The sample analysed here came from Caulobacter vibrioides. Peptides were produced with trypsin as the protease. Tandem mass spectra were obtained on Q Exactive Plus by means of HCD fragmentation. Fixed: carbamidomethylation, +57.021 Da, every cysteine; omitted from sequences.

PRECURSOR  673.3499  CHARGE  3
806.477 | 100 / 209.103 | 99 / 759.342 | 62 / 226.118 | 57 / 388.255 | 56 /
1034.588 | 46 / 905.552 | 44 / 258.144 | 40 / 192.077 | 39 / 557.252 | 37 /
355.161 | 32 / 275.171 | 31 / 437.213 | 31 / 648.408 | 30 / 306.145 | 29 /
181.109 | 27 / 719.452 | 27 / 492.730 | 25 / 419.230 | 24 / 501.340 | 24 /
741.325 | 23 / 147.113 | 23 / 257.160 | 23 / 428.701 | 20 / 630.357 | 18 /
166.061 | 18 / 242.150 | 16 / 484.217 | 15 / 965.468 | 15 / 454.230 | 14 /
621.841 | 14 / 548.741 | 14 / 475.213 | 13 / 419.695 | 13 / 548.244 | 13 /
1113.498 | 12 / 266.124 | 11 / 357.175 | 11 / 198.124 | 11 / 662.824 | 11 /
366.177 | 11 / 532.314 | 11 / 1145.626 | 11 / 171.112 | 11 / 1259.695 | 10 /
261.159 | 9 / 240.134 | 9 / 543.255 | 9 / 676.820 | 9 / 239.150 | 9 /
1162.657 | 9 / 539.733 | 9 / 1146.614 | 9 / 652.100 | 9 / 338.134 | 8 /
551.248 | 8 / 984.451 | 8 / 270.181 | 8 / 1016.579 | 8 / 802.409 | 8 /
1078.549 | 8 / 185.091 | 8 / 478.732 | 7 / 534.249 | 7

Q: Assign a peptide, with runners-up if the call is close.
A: AHGKDYSPQEVSAFILQK, probability 99%

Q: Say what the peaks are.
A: 147.113 (y1), 181.109 (a2), 185.091 (internal-SP), 198.124 (internal-PQ-CO), 209.103 (b2), 226.118 (internal-PQ), 242.150 (internal-LQ), 257.160 (y2-H2O), 258.144 (y2-NH3), 261.159 (internal-FI), 266.124 (b3), 275.171 (y2), 306.145 (internal-SAF), 355.161 (internal-PQE), 357.175 (internal-QEV), 388.255 (y3), 419.230 (internal-SAFI), 419.695 (b8-H2O²⁺), 428.701 (b8²⁺), 454.230 (internal-PQEV), 484.217 (b9-NH3²⁺), 492.730 (b9²⁺), 501.340 (y4), 548.244 (b10-H2O²⁺), 548.741 (b10-NH3²⁺), 557.252 (b10²⁺), 621.841 (y11-NH3²⁺), 630.357 (y11²⁺), 648.408 (y5), 676.820 (b13-H2O²⁺), 719.452 (y6), 741.325 (b7-H2O), 759.342 (b7), 806.477 (y7), 905.552 (y8), 984.451 (b9), 1016.579 (y9-H2O), 1034.588 (y9), 1113.498 (b10), 1145.626 (y10-NH3), 1162.657 (y10), 1259.695 (y11)

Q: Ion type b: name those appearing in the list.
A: b2, b3, b7, b8, b9 and b10.

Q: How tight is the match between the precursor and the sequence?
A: The calculated m/z is 673.3496, so the error is +0.5 ppm.

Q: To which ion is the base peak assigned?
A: Ion y7 is the peak at m/z 806.477: the last 7 residues (SAFILQK), charge 1+.

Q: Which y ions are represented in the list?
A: y1, y2, y3, y4, y5, y6, y7, y8, y9, y10 and y11.